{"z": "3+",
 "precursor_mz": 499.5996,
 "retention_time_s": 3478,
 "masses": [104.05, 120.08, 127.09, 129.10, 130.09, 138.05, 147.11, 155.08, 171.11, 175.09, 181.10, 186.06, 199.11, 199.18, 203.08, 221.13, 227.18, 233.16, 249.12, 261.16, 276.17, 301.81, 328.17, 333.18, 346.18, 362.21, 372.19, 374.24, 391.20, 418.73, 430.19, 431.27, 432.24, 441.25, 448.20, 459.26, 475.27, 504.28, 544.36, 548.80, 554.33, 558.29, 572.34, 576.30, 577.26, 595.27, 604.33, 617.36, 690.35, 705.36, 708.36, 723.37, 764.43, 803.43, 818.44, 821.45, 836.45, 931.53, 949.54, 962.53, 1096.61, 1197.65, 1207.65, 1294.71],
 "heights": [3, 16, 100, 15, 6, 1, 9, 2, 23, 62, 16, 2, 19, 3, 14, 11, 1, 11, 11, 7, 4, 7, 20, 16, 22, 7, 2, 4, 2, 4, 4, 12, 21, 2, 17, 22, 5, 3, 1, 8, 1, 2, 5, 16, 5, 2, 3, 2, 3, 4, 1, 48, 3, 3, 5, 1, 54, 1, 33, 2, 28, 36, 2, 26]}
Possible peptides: {"AMPTFIIFKDGEK": "99%"}
Modifications: none | Backbone bonds with an ion: 10 of 12 | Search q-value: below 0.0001 | Source protein: Thioredoxin domain-containing protein (SMACR_04684, A0A8S8ZNI7) | Taxon: Sordaria macrospora | Order not fixed by the main ion series: A1-M2, G11-E12
Fragment annotation: a2 at 175.09, y7 at 836.45, y6 at 723.37, y10 at 1197.65, y8 at 949.54, y9 at 1096.61, y11 at 1294.71, int PT-CO at 171.11, int PTF at 346.18, int PTFI at 459.26, y11^3 at 432.24, int PTF-H2O at 328.17, int PT at 199.11, y4 at 448.20, y5 at 576.30, imm. F at 120.08, y3 at 333.18, int PT-H2O at 181.10, y1-H2O at 129.10, b2 at 203.08, int TF at 249.12, int TF-CO at 221.13, int FI-CO at 233.16, y1 at 147.11, y9^2 at 548.80, int FI at 261.16, int TFI at 362.21, y1-NH3 at 130.09, y7-H2O at 818.44, y8^2 at 475.27, int PTFII at 572.34, int FK at 276.17, int FII at 374.24, y4-H2O at 430.19, y7^2 at 418.73, y6-H2O at 705.36, imm. M at 104.05, int II-CO at 199.18, int IFKD at 504.28, int FKD at 391.20, y5-H2O at 558.29, int II at 227.18, y8-H2O at 931.53

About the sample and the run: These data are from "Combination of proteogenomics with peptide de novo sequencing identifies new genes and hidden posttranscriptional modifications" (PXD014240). The material is from Sordaria macrospora. Sample details: strain: R19027 (wild type); genotype: wild type; genome: PRJNA391581; material: mycelium; time: 7 days; medium: BMM liquid medium; method: trypsin digestion, pH 8. The protease here was trypsin.